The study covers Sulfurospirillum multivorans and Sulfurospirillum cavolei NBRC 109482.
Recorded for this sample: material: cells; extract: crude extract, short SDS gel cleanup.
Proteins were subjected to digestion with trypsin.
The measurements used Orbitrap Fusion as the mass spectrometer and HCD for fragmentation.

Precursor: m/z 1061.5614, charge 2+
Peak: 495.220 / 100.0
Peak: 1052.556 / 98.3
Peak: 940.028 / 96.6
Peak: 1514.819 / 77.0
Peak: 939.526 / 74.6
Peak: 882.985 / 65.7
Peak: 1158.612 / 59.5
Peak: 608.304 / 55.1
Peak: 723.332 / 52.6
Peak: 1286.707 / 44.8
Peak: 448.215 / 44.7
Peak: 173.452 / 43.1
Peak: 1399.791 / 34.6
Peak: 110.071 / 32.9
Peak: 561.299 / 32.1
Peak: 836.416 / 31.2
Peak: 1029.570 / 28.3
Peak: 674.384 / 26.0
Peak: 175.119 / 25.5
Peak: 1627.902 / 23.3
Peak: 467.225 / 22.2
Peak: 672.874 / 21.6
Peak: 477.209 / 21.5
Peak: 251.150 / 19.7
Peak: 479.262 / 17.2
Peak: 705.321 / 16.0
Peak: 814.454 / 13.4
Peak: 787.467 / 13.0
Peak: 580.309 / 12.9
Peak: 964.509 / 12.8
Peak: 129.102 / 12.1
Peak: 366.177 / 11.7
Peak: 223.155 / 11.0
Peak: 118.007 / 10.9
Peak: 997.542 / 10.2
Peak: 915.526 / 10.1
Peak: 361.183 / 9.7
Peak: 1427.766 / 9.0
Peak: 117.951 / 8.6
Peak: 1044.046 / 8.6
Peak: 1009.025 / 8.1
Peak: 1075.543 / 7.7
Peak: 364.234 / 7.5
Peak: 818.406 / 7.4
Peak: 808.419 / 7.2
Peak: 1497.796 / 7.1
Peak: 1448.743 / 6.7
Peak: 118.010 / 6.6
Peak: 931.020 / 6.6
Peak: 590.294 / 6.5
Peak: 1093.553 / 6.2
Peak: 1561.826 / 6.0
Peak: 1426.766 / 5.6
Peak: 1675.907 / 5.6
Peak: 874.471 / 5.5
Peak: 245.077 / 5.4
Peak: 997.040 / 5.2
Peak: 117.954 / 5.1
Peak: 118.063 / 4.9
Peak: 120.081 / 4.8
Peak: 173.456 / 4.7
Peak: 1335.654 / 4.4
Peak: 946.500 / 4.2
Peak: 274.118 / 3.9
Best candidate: EDIHIDLKENQIIISGER, likely; EDIHIDLKENQLIISGER, long shot
Leucine and isoleucine cannot be told apart here.
Observed mass: 2121.108 Da
Assignments for the leading candidate: 110.071 is imm. H, 175.119 is y1, 223.155 is internal-IH-CO, 245.077 is b2, 251.150 is internal-IH, 361.183 is y3, 364.234 is internal-IHI, 366.177 is internal-DIH, 448.215 is y4, 467.225 is a4, 477.209 is b4-H2O, 479.262 is internal-DIHI, 495.220 is b4, 561.299 is y5, 580.309 is a5, 590.294 is b5-H2O, 608.304 is b5, 674.384 is y6, 705.321 is b6-H2O, 723.332 is b6, 787.467 is y7, 808.419 is a7, 814.454 is y14^2+, 818.406 is b7-H2O, 836.416 is b7, 874.471 is y15-NH3^2+, 882.985 is y15^2+, 915.526 is y8, 931.020 is y16-NH3^2+, 939.526 is y16^2+, 940.028 is y16^2+ iso1, 946.500 is b8-H2O, 964.509 is b8, 997.040 is y17^2+, 997.542 is y17^2+ iso1, 1029.570 is y9, 1052.556 is precursor-H2O^2+, 1075.543 is b9-H2O, 1093.553 is b9, 1158.612 is y10, 1286.707 is y11, 1335.654 is b11, 1399.791 is y12, 1448.743 is b12, 1497.796 is y13-NH3, 1514.819 is y13, 1561.826 is b13, 1627.902 is y14